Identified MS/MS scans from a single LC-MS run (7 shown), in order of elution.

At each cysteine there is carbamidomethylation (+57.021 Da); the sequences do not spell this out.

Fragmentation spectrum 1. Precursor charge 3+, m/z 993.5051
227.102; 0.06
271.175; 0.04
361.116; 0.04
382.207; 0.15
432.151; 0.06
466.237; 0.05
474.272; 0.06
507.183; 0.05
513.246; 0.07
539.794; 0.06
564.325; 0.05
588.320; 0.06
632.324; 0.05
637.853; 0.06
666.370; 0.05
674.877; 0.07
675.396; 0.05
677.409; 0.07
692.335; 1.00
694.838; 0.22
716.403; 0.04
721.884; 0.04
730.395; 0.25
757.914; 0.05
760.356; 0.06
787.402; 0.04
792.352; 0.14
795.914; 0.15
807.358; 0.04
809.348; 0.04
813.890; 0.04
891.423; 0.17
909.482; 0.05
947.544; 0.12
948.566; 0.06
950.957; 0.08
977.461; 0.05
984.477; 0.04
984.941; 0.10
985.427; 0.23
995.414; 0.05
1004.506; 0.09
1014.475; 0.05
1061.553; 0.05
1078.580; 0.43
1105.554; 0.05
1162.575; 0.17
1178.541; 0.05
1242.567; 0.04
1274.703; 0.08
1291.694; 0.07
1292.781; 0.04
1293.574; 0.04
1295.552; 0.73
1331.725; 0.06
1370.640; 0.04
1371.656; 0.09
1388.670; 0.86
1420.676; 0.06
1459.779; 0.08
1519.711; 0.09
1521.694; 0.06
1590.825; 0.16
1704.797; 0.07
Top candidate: KANLHIGNVMPVGQMPEGTIVCNLEEK, 0.99
Modifications: only the fixed ones
Formula: C127H212N36O40S3
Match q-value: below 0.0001
From protein: Large ribosomal subunit protein uL2 (100118050, K7IWL3)
Ions assigned:
227.102; 0.06 int(PE)
271.175; 0.04 unknown
361.116; 0.04 unknown
382.207; 0.15 int(PVGQ)
432.151; 0.06 unknown
466.237; 0.05 unknown
474.272; 0.06 b9²⁺
507.183; 0.05 unknown
513.246; 0.07 int(PVGQM)
539.794; 0.06 b10²⁺
564.325; 0.05 b5
588.320; 0.06 b11²⁺
632.324; 0.05 y5
637.853; 0.06 b12²⁺
666.370; 0.05 b13²⁺
674.877; 0.07 unknown
675.396; 0.05 unknown
677.409; 0.07 b6
692.335; 1.00 unknown
694.838; 0.22 y12²⁺
716.403; 0.04 unknown
721.884; 0.04 b14-NH3²⁺
730.395; 0.25 b14²⁺
757.914; 0.05 unknown
760.356; 0.06 y13²⁺
787.402; 0.04 b15-NH3²⁺
792.352; 0.14 y6
795.914; 0.15 b15²⁺
807.358; 0.04 unknown
809.348; 0.04 unknown
813.890; 0.04 unknown
891.423; 0.17 y7
909.482; 0.05 unknown
947.544; 0.12 b9
948.566; 0.06 unknown
950.957; 0.08 y17²⁺
977.461; 0.05 unknown
984.477; 0.04 unknown
984.941; 0.10 unknown
985.427; 0.23 unknown
995.414; 0.05 unknown
1004.506; 0.09 y8
1014.475; 0.05 unknown
1061.553; 0.05 b10-NH3
1078.580; 0.43 b10
1105.554; 0.05 y9
1162.575; 0.17 y10
1178.541; 0.05 unknown
1242.567; 0.04 unknown
1274.703; 0.08 b12
1291.694; 0.07 unknown
1292.781; 0.04 unknown
1293.574; 0.04 unknown
1295.552; 0.73 unknown
1331.725; 0.06 b13
1370.640; 0.04 unknown
1371.656; 0.09 y12-NH3
1388.670; 0.86 y12
1420.676; 0.06 unknown
1459.779; 0.08 b14
1519.711; 0.09 y13
1521.694; 0.06 unknown
1590.825; 0.16 b15
1704.797; 0.07 y15

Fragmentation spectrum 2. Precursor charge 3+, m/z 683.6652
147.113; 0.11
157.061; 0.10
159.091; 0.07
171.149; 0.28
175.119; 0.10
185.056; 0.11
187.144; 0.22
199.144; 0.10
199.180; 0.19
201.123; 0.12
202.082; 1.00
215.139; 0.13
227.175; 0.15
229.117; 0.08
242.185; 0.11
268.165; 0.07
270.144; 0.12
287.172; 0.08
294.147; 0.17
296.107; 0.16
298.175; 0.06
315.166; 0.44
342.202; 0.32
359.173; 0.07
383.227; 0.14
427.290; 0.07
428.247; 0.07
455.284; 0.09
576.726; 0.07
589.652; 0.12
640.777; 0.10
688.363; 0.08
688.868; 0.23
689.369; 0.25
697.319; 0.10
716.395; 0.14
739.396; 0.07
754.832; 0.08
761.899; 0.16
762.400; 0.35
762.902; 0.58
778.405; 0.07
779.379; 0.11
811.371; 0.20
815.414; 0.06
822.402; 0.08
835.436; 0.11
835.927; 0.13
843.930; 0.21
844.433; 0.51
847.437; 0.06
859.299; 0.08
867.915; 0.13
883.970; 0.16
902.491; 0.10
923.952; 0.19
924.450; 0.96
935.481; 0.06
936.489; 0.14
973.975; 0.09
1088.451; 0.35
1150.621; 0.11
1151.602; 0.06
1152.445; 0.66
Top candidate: SNIILDIKPWDDETDM(+15.99)K, 0.99
Modifications: oxidation on M16
Formula: C89H141N21O32S
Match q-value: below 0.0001
From protein: Elongation factor 1-delta (100117276, A0A7M7LIX1)
Ions assigned:
147.113; 0.11 y1
157.061; 0.10 unknown
159.091; 0.07 immonium W
171.149; 0.28 unknown
175.119; 0.10 unknown
185.056; 0.11 b2-NH3
187.144; 0.22 unknown
199.144; 0.10 unknown
199.180; 0.19 unknown
201.123; 0.12 unknown
202.082; 1.00 b2
215.139; 0.13 unknown
227.175; 0.15 unknown
229.117; 0.08 unknown
242.185; 0.11 unknown
268.165; 0.07 unknown
270.144; 0.12 unknown
287.172; 0.08 a3
294.147; 0.17 y2
296.107; 0.16 unknown
298.175; 0.06 unknown
315.166; 0.44 b3
342.202; 0.32 int(ILD)
359.173; 0.07 unknown
383.227; 0.14 unknown
427.290; 0.07 unknown
428.247; 0.07 b4
455.284; 0.09 int(IILD)
576.726; 0.07 y9²⁺
589.652; 0.12 unknown
640.777; 0.10 y10²⁺
688.363; 0.08 unknown
688.868; 0.23 unknown
689.369; 0.25 unknown
697.319; 0.10 y11²⁺
716.395; 0.14 unknown
739.396; 0.07 unknown
754.832; 0.08 y12²⁺
761.899; 0.16 unknown
762.400; 0.35 unknown
762.902; 0.58 unknown
778.405; 0.07 unknown
779.379; 0.11 y13-CH4SO²⁺
811.371; 0.20 y13²⁺
815.414; 0.06 unknown
822.402; 0.08 unknown
835.436; 0.11 unknown
835.927; 0.13 unknown
843.930; 0.21 unknown
844.433; 0.51 unknown
847.437; 0.06 unknown
859.299; 0.08 unknown
867.915; 0.13 y14²⁺
883.970; 0.16 unknown
902.491; 0.10 unknown
923.952; 0.19 unknown
924.450; 0.96 y15²⁺
935.481; 0.06 unknown
936.489; 0.14 unknown
973.975; 0.09 unknown
1088.451; 0.35 y9-CH4SO
1150.621; 0.11 unknown
1151.602; 0.06 unknown
1152.445; 0.66 y9

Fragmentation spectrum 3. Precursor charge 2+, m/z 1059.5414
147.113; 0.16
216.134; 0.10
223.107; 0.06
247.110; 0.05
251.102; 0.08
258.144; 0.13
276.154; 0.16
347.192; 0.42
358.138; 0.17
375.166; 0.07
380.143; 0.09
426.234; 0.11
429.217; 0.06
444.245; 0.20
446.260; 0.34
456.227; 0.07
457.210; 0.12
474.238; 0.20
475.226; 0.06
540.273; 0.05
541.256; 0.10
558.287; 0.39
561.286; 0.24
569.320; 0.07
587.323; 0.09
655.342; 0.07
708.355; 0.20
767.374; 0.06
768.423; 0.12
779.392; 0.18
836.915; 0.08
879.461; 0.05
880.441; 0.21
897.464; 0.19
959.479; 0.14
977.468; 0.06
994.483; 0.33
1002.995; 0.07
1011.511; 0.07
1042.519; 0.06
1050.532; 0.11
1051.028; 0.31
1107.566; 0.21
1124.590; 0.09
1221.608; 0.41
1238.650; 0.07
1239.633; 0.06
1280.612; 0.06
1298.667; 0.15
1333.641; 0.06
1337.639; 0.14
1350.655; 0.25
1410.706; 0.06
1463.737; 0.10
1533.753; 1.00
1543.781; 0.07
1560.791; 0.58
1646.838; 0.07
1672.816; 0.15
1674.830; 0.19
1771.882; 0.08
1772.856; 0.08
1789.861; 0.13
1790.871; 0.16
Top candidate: LSKDNPLENLNTAFDVAEK, 0.99
Modifications: none
Formula: C92H148N24O33
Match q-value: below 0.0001
Ions assigned:
147.113; 0.16 y1
216.134; 0.10 int(SK)
223.107; 0.06 unknown
247.110; 0.05 unknown
251.102; 0.08 unknown
258.144; 0.13 y2-H2O
276.154; 0.16 y2
347.192; 0.42 y3
358.138; 0.17 unknown
375.166; 0.07 unknown
380.143; 0.09 unknown
426.234; 0.11 b4-H2O
429.217; 0.06 unknown
444.245; 0.20 b4
446.260; 0.34 y4
456.227; 0.07 unknown
457.210; 0.12 unknown
474.238; 0.20 unknown
475.226; 0.06 unknown
540.273; 0.05 b5-H2O
541.256; 0.10 b5-NH3
558.287; 0.39 b5
561.286; 0.24 y5
569.320; 0.07 unknown
587.323; 0.09 unknown
655.342; 0.07 b6
708.355; 0.20 y6
767.374; 0.06 unknown
768.423; 0.12 b7
779.392; 0.18 y7
836.915; 0.08 b15²⁺
879.461; 0.05 b8-H2O
880.441; 0.21 y8
897.464; 0.19 b8
959.479; 0.14 y17²⁺
977.468; 0.06 unknown
994.483; 0.33 y9
1002.995; 0.07 y18²⁺
1011.511; 0.07 b9
1042.519; 0.06 unknown
1050.532; 0.11 precursor-H2O²⁺
1051.028; 0.31 precursor-NH3²⁺
1107.566; 0.21 y10
1124.590; 0.09 b10
1221.608; 0.41 y11
1238.650; 0.07 unknown
1239.633; 0.06 unknown
1280.612; 0.06 unknown
1298.667; 0.15 unknown
1333.641; 0.06 unknown
1337.639; 0.14 unknown
1350.655; 0.25 y12
1410.706; 0.06 unknown
1463.737; 0.10 y13
1533.753; 1.00 unknown
1543.781; 0.07 unknown
1560.791; 0.58 y14
1646.838; 0.07 unknown
1672.816; 0.15 b15
1674.830; 0.19 y15
1771.882; 0.08 b16
1772.856; 0.08 unknown
1789.861; 0.13 y16
1790.871; 0.16 y16 13C

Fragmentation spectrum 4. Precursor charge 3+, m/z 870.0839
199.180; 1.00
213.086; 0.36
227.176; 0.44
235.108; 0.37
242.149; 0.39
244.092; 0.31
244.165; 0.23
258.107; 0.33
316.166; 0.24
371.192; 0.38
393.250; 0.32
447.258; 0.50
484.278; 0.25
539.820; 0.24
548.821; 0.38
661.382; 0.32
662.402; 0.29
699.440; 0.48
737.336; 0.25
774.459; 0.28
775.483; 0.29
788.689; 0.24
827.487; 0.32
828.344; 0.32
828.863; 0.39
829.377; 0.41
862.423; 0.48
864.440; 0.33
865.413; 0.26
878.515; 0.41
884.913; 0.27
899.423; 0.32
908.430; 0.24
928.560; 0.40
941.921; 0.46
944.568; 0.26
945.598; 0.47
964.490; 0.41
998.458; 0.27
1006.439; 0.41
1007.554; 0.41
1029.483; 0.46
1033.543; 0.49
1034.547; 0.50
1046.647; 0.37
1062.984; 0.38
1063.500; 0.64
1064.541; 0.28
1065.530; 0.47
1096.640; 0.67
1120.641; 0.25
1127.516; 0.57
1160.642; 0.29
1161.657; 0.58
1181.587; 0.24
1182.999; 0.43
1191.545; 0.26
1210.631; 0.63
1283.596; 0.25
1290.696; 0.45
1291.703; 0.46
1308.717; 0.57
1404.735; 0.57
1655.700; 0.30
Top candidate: ILQELENIDEECEEKDIDFVK, 0.90
Modifications: only the fixed ones
Formula: C112H178N26O43S
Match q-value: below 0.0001
From protein: Thioredoxin domain-containing protein (100118209, A0A7M7H2L4)
Ions assigned:
199.180; 1.00 a2
213.086; 0.36 unknown
227.176; 0.44 b2
235.108; 0.37 unknown
242.149; 0.39 unknown
244.092; 0.31 unknown
244.165; 0.23 unknown
258.107; 0.33 unknown
316.166; 0.24 unknown
371.192; 0.38 int(LQE)
393.250; 0.32 y3
447.258; 0.50 unknown
484.278; 0.25 b4
539.820; 0.24 unknown
548.821; 0.38 unknown
661.382; 0.32 unknown
662.402; 0.29 unknown
699.440; 0.48 unknown
737.336; 0.25 unknown
774.459; 0.28 unknown
775.483; 0.29 unknown
788.689; 0.24 unknown
827.487; 0.32 unknown
828.344; 0.32 y13²⁺
828.863; 0.39 unknown
829.377; 0.41 unknown
862.423; 0.48 unknown
864.440; 0.33 unknown
865.413; 0.26 unknown
878.515; 0.41 unknown
884.913; 0.27 y14²⁺
899.423; 0.32 unknown
908.430; 0.24 unknown
928.560; 0.40 unknown
941.921; 0.46 y15²⁺
944.568; 0.26 unknown
945.598; 0.47 unknown
964.490; 0.41 unknown
998.458; 0.27 unknown
1006.439; 0.41 y16²⁺
1007.554; 0.41 unknown
1029.483; 0.46 unknown
1033.543; 0.49 unknown
1034.547; 0.50 unknown
1046.647; 0.37 unknown
1062.984; 0.38 y17²⁺
1063.500; 0.64 unknown
1064.541; 0.28 unknown
1065.530; 0.47 unknown
1096.640; 0.67 unknown
1120.641; 0.25 unknown
1127.516; 0.57 y18²⁺
1160.642; 0.29 unknown
1161.657; 0.58 unknown
1181.587; 0.24 unknown
1182.999; 0.43 unknown
1191.545; 0.26 y19²⁺
1210.631; 0.63 unknown
1283.596; 0.25 unknown
1290.696; 0.45 unknown
1291.703; 0.46 unknown
1308.717; 0.57 unknown
1404.735; 0.57 unknown
1655.700; 0.30 y13

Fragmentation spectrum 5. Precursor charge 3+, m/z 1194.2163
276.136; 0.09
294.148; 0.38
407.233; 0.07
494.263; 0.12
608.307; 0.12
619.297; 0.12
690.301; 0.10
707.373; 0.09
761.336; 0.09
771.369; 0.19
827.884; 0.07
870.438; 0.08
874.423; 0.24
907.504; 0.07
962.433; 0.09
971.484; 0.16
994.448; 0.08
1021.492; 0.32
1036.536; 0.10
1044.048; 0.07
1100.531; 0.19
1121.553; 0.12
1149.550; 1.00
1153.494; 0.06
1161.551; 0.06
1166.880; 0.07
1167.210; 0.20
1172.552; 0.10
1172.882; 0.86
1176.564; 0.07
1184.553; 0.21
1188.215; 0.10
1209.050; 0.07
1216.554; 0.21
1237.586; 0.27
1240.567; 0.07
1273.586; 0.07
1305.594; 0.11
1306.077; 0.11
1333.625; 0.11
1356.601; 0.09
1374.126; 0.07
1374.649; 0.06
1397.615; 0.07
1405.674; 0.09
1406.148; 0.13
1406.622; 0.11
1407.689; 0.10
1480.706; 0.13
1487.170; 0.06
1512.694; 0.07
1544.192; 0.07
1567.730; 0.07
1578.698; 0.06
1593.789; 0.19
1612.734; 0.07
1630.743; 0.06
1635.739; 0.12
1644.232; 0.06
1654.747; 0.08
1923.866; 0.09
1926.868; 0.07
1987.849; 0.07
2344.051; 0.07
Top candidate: FRCPEALFQPSFLGM(+15.99)ESCGIHETVYNSIM(+15.99)K, 0.99
Modifications: oxidation on M15 and oxidation on M29
Formula: C157H238N40O48S4
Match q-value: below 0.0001
Ions assigned:
276.136; 0.09 y2-H2O
294.148; 0.38 y2
407.233; 0.07 y3
494.263; 0.12 y4
608.307; 0.12 y5
619.297; 0.12 y10²⁺
690.301; 0.10 b5
707.373; 0.09 y6-CH4SO
761.336; 0.09 b6
771.369; 0.19 y6
827.884; 0.07 y14²⁺
870.438; 0.08 y7
874.423; 0.24 b7
907.504; 0.07 unknown
962.433; 0.09 unknown
971.484; 0.16 y8
994.448; 0.08 unknown
1021.492; 0.32 b8
1036.536; 0.10 y9-CH4SO
1044.048; 0.07 unknown
1100.531; 0.19 y9
1121.553; 0.12 a9
1149.550; 1.00 b9
1153.494; 0.06 unknown
1161.551; 0.06 unknown
1166.880; 0.07 unknown
1167.210; 0.20 unknown
1172.552; 0.10 unknown
1172.882; 0.86 precursor-CH4SO³⁺
1176.564; 0.07 unknown
1184.553; 0.21 y21-CH4SO²⁺
1188.215; 0.10 precursor-H2O³⁺
1209.050; 0.07 unknown
1216.554; 0.21 y21²⁺
1237.586; 0.27 y10
1240.567; 0.07 unknown
1273.586; 0.07 unknown
1305.594; 0.11 b22²⁺
1306.077; 0.11 unknown
1333.625; 0.11 b11
1356.601; 0.09 unknown
1374.126; 0.07 unknown
1374.649; 0.06 unknown
1397.615; 0.07 unknown
1405.674; 0.09 unknown
1406.148; 0.13 unknown
1406.622; 0.11 unknown
1407.689; 0.10 y12
1480.706; 0.13 b12
1487.170; 0.06 b25²⁺
1512.694; 0.07 unknown
1544.192; 0.07 b26²⁺
1567.730; 0.07 y13
1578.698; 0.06 b27-H2O²⁺
1593.789; 0.19 b13
1612.734; 0.07 unknown
1630.743; 0.06 unknown
1635.739; 0.12 b28-NH3²⁺
1644.232; 0.06 b28²⁺
1654.747; 0.08 y14
1923.866; 0.09 y17-CH4SO
1926.868; 0.07 b16
1987.849; 0.07 y17
2344.051; 0.07 b20

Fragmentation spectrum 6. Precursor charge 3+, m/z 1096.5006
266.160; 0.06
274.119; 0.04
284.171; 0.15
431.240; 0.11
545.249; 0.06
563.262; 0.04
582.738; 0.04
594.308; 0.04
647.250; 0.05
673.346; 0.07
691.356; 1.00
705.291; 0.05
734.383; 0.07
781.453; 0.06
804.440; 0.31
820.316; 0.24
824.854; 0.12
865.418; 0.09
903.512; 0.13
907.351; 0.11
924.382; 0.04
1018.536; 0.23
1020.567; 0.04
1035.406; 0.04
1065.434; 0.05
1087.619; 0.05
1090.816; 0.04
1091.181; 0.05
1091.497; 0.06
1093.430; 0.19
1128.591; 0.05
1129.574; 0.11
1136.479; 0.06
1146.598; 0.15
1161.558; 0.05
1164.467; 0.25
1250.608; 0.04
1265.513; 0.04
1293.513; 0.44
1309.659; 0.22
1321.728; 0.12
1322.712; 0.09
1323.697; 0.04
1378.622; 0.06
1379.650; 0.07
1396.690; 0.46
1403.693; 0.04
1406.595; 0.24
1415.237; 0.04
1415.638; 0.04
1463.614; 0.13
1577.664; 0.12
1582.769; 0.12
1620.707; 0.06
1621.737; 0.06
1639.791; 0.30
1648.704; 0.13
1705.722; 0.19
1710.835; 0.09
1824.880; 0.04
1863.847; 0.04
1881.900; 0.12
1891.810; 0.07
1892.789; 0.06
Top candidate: GNDRDFDSWAELGNAGWSYQDVLPYFHK, 0.99
Modifications: none
Formula: C150H203N39O46
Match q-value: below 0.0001
From protein: Glucose-methanol-choline oxidoreductase N-terminal domain-containing protein (A0A7M7IUA2)
Ions assigned:
266.160; 0.06 y2-H2O
274.119; 0.04 int(SW)
284.171; 0.15 y2
431.240; 0.11 y3
545.249; 0.06 int(PYFH)
563.262; 0.04 unknown
582.738; 0.04 b10²⁺
594.308; 0.04 y4
647.250; 0.05 b11²⁺
673.346; 0.07 unknown
691.356; 1.00 y5
705.291; 0.05 b6
734.383; 0.07 unknown
781.453; 0.06 unknown
804.440; 0.31 y6
820.316; 0.24 b7
824.854; 0.12 b15²⁺
865.418; 0.09 unknown
903.512; 0.13 y7
907.351; 0.11 b8
924.382; 0.04 unknown
1018.536; 0.23 y8
1020.567; 0.04 unknown
1035.406; 0.04 unknown
1065.434; 0.05 a9
1087.619; 0.05 unknown
1090.816; 0.04 precursor-NH3³⁺
1091.181; 0.05 unknown
1091.497; 0.06 unknown
1093.430; 0.19 b9
1128.591; 0.05 y9-H2O
1129.574; 0.11 y9-NH3
1136.479; 0.06 a10
1146.598; 0.15 y9
1161.558; 0.05 unknown
1164.467; 0.25 b10
1250.608; 0.04 unknown
1265.513; 0.04 a11
1293.513; 0.44 b11
1309.659; 0.22 y10
1321.728; 0.12 unknown
1322.712; 0.09 unknown
1323.697; 0.04 unknown
1378.622; 0.06 unknown
1379.650; 0.07 y11-NH3
1396.690; 0.46 y11
1403.693; 0.04 unknown
1406.595; 0.24 b12
1415.237; 0.04 unknown
1415.638; 0.04 unknown
1463.614; 0.13 b13
1577.664; 0.12 b14
1582.769; 0.12 y12
1620.707; 0.06 a15
1621.737; 0.06 unknown
1639.791; 0.30 y13
1648.704; 0.13 b15
1705.722; 0.19 b16
1710.835; 0.09 y14
1824.880; 0.04 y15
1863.847; 0.04 unknown
1881.900; 0.12 y16
1891.810; 0.07 b17
1892.789; 0.06 unknown

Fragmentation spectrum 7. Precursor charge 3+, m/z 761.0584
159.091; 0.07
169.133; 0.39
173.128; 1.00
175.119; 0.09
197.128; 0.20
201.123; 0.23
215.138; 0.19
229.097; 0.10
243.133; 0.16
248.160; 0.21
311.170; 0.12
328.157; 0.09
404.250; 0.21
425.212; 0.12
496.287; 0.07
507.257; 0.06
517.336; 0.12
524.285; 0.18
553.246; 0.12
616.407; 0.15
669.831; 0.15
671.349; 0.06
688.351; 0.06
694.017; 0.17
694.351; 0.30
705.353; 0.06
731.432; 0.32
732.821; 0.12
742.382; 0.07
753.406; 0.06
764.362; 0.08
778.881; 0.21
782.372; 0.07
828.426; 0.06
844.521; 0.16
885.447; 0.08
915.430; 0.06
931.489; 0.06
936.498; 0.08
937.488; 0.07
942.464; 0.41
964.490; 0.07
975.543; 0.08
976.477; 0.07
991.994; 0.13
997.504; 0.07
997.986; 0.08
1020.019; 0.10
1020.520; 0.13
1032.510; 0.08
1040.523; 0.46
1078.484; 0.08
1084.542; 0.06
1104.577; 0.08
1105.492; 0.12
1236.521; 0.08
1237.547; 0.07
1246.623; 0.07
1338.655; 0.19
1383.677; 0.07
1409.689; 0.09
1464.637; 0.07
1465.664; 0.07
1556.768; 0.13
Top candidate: LEAELQTLHSDLDELLNEAK, 0.90
Modifications: none
Formula: C98H161N25O37
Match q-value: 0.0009
Ions assigned:
159.091; 0.07 unknown
169.133; 0.39 unknown
173.128; 1.00 unknown
175.119; 0.09 unknown
197.128; 0.20 unknown
201.123; 0.23 y2-NH3
215.138; 0.19 a2
229.097; 0.10 unknown
243.133; 0.16 b2
248.160; 0.21 unknown
311.170; 0.12 unknown
328.157; 0.09 unknown
404.250; 0.21 unknown
425.212; 0.12 unknown
496.287; 0.07 unknown
507.257; 0.06 unknown
517.336; 0.12 unknown
524.285; 0.18 unknown
553.246; 0.12 unknown
616.407; 0.15 unknown
669.831; 0.15 unknown
671.349; 0.06 unknown
688.351; 0.06 unknown
694.017; 0.17 unknown
694.351; 0.30 unknown
705.353; 0.06 unknown
731.432; 0.32 unknown
732.821; 0.12 unknown
742.382; 0.07 unknown
753.406; 0.06 unknown
764.362; 0.08 unknown
778.881; 0.21 unknown
782.372; 0.07 unknown
828.426; 0.06 unknown
844.521; 0.16 unknown
885.447; 0.08 unknown
915.430; 0.06 unknown
931.489; 0.06 unknown
936.498; 0.08 unknown
937.488; 0.07 unknown
942.464; 0.41 unknown
964.490; 0.07 unknown
975.543; 0.08 unknown
976.477; 0.07 unknown
991.994; 0.13 unknown
997.504; 0.07 unknown
997.986; 0.08 unknown
1020.019; 0.10 y18²⁺
1020.520; 0.13 y18²⁺ 13C
1032.510; 0.08 b18²⁺
1040.523; 0.46 unknown
1078.484; 0.08 unknown
1084.542; 0.06 y19²⁺
1104.577; 0.08 b10-H2O
1105.492; 0.12 unknown
1236.521; 0.08 unknown
1237.547; 0.07 unknown
1246.623; 0.07 y11
1338.655; 0.19 unknown
1383.677; 0.07 y12
1409.689; 0.09 unknown
1464.637; 0.07 unknown
1465.664; 0.07 unknown
1556.768; 0.13 unknown

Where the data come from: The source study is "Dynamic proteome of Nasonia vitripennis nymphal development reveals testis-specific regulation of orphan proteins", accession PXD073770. The material is from Nasonia vitripennis. Protease used: trypsin. MS instrument: Q Exactive HF.